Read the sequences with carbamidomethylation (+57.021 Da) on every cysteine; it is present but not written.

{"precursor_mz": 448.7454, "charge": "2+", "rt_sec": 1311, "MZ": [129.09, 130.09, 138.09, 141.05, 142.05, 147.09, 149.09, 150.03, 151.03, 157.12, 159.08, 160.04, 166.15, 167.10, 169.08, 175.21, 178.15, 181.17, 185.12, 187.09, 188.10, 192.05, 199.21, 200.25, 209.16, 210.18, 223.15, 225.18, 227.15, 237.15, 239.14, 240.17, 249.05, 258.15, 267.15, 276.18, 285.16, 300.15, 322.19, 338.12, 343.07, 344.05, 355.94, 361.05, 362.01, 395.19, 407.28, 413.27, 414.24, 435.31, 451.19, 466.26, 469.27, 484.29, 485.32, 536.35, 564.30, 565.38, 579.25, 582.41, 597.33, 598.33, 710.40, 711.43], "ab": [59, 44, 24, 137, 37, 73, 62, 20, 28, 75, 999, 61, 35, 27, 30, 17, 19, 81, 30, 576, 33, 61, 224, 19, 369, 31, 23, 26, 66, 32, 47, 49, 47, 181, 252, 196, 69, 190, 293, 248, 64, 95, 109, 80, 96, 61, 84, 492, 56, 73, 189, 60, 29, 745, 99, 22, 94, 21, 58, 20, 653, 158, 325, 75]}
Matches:
1) DALIAHEK (99%)
Elemental formula: C39H65N11O13
Share of listed intensity explained: 58%
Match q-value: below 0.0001
Residues the ladder does not order: D1-A2, A5-H6
What each peak is: a2 159.08 | y4 484.29 | y5 597.33 | b2 187.09 | y3 or b4 413.27 | y6 710.40 | y2 276.18 | b3 300.15 | y2-H2O 258.15 | y5 13C 598.33 | y6++ 355.94 | y4 13C 485.32 | y6 13C 711.43 | y1 147.09 | y1-H2O 129.09 | y5-H2O 579.25 | b2-H2O 169.08

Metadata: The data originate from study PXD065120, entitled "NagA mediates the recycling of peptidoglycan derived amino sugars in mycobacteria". The sample originates from Mycolicibacterium smegmatis. Experimental condition: material: whole cells; medium: Middlebrook 7H9; time: mid-exponential phase (OD600 0.8); genotype: nagA deletion mutant. The enzyme used for digestion was trypsin. MS/MS acquired on Orbitrap Fusion. Fragment tolerance: 0.5 m/z.